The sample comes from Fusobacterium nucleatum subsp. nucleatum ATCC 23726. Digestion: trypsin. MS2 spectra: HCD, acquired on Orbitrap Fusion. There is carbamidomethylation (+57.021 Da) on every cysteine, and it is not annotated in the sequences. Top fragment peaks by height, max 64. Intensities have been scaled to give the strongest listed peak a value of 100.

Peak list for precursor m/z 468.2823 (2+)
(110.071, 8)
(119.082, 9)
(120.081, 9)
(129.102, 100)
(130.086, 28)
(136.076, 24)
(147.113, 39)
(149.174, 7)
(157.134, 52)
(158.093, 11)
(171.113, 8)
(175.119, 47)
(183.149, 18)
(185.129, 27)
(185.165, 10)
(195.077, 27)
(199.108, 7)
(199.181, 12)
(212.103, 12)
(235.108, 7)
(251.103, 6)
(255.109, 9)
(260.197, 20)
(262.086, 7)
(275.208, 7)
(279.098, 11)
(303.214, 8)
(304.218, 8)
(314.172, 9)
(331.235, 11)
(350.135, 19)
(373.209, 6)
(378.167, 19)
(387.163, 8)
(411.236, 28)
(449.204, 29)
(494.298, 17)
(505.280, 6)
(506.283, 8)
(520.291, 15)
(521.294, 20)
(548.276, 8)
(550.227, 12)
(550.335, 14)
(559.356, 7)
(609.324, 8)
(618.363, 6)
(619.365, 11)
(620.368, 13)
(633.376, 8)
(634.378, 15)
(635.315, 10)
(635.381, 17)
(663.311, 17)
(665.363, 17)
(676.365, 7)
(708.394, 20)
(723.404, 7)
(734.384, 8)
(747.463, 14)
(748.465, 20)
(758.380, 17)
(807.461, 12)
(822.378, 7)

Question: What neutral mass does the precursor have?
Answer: It is 934.550 Da, since (m/z − 1.00728) × 2 gives that value.

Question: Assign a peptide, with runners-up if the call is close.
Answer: KVVDYAIK
Match confidence: high, 99%

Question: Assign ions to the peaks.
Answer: 129.102 -> y1-H2O, 130.086 -> y1-NH3, 136.076 -> Y immonium, 147.113 -> y1, 260.197 -> y2, 331.235 -> y3, 494.298 -> y4, 609.324 -> y5, 676.365 -> b6, 708.394 -> y6, 807.461 -> y7

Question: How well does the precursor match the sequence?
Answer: The theoretical m/z is 468.2817, which gives an error of +1.4 ppm.

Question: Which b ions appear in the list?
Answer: b6.

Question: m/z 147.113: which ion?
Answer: The ion y1 accounts for m/z 147.113: the last residue (K), charge 1+.